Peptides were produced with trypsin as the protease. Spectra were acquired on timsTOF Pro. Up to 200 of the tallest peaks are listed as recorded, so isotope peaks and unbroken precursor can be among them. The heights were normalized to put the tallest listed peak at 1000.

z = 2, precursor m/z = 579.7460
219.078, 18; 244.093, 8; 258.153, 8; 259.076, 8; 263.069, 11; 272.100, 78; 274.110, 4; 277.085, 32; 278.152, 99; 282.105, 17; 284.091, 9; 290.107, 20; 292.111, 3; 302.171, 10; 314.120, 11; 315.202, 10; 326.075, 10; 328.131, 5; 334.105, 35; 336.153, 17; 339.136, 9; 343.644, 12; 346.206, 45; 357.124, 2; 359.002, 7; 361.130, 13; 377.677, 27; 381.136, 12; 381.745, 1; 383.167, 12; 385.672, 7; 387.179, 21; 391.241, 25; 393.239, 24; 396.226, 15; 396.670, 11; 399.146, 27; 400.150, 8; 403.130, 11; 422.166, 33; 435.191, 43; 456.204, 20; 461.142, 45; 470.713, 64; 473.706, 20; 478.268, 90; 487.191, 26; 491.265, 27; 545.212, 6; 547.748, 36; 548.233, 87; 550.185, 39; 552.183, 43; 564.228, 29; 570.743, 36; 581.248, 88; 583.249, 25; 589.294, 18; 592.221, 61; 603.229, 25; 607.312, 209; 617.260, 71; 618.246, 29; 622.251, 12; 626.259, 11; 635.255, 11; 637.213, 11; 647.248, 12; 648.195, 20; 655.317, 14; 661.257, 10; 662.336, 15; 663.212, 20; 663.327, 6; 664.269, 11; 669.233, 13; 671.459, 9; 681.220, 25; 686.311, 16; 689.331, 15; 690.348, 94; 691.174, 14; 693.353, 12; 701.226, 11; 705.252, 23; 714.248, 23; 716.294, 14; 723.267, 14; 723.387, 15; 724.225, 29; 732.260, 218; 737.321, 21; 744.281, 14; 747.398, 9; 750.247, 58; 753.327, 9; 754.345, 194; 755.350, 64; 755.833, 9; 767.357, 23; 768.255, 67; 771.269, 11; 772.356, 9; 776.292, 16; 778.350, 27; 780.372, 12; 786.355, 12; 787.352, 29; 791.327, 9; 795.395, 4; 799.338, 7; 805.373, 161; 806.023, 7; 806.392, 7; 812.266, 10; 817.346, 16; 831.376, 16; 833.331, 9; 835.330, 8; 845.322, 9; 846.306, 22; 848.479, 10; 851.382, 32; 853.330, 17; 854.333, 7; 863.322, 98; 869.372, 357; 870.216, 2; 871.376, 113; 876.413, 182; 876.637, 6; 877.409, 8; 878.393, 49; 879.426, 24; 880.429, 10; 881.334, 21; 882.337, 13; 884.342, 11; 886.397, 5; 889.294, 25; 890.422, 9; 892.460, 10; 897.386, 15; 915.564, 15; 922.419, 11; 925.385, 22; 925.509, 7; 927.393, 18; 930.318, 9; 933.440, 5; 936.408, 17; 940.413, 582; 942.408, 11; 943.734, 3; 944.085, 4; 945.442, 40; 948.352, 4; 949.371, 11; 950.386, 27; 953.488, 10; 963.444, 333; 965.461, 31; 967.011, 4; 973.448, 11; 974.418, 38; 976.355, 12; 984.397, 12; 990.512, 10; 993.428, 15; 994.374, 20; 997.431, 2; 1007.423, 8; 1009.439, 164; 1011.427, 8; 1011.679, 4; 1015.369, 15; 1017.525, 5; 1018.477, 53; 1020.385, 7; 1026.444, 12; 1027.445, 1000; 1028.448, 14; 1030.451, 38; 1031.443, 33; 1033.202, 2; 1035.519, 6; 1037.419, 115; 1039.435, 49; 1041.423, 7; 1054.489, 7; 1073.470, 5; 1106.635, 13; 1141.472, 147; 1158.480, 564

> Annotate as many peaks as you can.
y2 +MK 278.152, y3 +I 391.241, y4 +S 478.268, y5 +E 607.312, y6 +M(+15.99) 754.345, y6²⁺ 377.677, y7 +D 869.372, y7²⁺ 435.191, y8 +A 940.413, y8²⁺ 470.713, y9 +S 1027.445, b2 +MS 219.078, b5 +ADM(+15.99) 552.183, b6 +E 681.220, b7 +S 768.255, b8 +I 881.334, y5-H2O 589.294, y6-CH4SO 690.348, y6-NH3 737.321, y7-CH4SO 805.373, y8-CH4SO 876.413, y9-CH4SO 963.444, y9-H2O 1009.439, b6-H2O 663.212, b7-H2O 750.247, b8-H2O 863.322, b9-H2O 994.374, p-CH4SO²⁺ 547.748, p-H2O²⁺ 570.743, p 1158.480, M(+15.99)E-H2O internal 259.076, DM(+15.99) internal 263.069, M(+15.99)E internal 277.085, ADM(+15.99) internal 334.105, y6 iso1 755.350, y8-CH4SO iso1 877.409, b8 iso1 882.337, y9 iso1 1028.448

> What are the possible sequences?
MSADM(+15.99)ESIMK
Assignment confidence: 99%
Other contenders: nothing close

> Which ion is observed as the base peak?
The identity of the m/z 1027.445 peak is y9: the last 9 residues (SADMESIMK), charge 1+.

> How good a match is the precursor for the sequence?
The calculated m/z comes out at 579.7456, for an error of +0.7 ppm.